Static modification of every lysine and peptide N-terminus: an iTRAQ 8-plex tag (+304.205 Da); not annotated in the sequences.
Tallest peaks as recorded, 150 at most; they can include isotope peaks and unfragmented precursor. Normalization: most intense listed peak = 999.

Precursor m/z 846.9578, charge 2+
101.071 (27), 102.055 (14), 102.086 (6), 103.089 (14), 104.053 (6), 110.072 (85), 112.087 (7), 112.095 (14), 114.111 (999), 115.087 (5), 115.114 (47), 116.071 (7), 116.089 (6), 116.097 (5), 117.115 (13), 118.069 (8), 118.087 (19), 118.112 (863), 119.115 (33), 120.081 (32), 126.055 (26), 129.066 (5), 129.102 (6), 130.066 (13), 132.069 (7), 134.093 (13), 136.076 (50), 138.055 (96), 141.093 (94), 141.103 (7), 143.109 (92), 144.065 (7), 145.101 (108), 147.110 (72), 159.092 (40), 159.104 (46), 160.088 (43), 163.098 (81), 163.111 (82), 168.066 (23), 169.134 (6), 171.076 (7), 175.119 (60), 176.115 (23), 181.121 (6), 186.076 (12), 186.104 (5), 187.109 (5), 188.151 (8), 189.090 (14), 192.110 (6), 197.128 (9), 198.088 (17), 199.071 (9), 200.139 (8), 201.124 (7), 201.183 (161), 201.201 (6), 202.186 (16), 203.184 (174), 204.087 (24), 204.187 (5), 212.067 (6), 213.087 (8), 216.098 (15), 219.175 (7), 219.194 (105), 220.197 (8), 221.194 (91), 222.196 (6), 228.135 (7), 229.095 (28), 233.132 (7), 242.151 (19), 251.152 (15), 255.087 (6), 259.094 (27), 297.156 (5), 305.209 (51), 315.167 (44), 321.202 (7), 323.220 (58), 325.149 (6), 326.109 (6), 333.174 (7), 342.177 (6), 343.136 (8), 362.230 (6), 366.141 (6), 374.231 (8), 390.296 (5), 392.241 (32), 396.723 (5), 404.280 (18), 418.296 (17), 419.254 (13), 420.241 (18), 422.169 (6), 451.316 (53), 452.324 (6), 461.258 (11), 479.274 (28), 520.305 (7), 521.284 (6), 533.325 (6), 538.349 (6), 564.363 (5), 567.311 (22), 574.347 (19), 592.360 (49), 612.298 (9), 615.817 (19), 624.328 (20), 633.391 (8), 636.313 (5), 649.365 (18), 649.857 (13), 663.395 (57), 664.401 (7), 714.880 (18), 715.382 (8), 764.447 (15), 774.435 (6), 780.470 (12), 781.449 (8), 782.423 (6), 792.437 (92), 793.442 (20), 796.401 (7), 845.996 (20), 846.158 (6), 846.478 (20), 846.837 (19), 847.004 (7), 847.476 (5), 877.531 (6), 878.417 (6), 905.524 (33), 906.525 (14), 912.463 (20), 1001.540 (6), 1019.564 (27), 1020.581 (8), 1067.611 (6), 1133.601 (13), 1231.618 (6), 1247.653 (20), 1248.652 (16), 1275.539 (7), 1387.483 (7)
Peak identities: [(333.174, "y_3 +QSV"), (392.241, "b_1 +S"), (479.274, "b_2 +S"), (592.360, "b_3 +I"), (663.395, "b_4 +A"), (792.437, "b_5 +E"), (905.524, "b_6 +L"), (1019.564, "b_7 +N"), (1133.601, "b_8 +N"), (1247.653, "b_9 +N"), (187.109, "y_2-H2O"), (315.167, "y_3-H2O"), (461.258, "b_2-H2O"), (574.347, "b_3-H2O"), (774.435, "b_5-H2O"), (1001.540, "b_7-H2O"), (564.363, "a_3"), (764.447, "a_5"), (877.531, "a_6"), (101.071, "immonium Q"), (102.055, "immonium E"), (305.209, "intact tag"), (114.111, "reporter ion"), (115.114, "reporter ion"), (117.115, "reporter ion"), (118.112, "reporter ion"), (119.115, "reporter ion"), (664.401, "b_4 iso1"), (793.442, "b_5 iso1"), (906.525, "b_6 iso1"), (1248.652, "b_9 iso1")]
Sequence: SSIAELNNNIQSV
Chance of being right: 99%
Modified residues: only the fixed ones
Theoretical neutral mass: 1691.8997 Da
Precursor mass error: +0.8 ppm
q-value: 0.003
Specificity: one end was not made by the enzyme

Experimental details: Experimental condition: organism: Mus musculus; strain: C57BL/6; material: circulating small extracellular vesicles from blood; extract: ultracentrifugation-purified small extracellular vesicles, tryptic peptides; diet: control diet and high fat diet samples mixed (iTRAQ). Proteins were proteolysed with trypsin. Measurements were performed with Q Exactive as the instrument.